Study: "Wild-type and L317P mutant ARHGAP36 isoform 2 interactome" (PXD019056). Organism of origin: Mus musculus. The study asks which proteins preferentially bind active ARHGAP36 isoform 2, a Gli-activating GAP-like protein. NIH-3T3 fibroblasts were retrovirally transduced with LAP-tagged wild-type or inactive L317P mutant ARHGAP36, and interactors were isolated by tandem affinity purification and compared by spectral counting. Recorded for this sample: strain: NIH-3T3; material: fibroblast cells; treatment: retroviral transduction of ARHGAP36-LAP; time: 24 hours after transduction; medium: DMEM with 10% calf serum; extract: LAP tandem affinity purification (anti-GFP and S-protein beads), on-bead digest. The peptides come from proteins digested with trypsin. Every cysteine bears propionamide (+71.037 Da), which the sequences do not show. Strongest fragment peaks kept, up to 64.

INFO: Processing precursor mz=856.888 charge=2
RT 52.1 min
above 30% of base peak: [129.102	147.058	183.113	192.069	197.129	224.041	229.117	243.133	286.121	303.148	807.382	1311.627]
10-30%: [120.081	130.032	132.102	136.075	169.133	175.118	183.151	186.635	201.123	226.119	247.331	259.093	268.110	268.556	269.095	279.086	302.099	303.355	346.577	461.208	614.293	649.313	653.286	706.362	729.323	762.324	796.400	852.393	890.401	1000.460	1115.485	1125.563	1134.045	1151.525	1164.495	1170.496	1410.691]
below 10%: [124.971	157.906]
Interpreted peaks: y1 = 132.102, y7 = 762.324, y8 = 890.401, b2 = 229.117, b4 = 461.208, b10 = 1151.525, y2-H2O = 243.133, b12-H2O(2+) = 653.286, a2 = 201.123, immonium F = 120.081
Sequence: IDMTTFNKEAGDEEI - probable, 90%
PTMs: none
Formula: C72H113N17O29S
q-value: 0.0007
Taxon: Mus musculus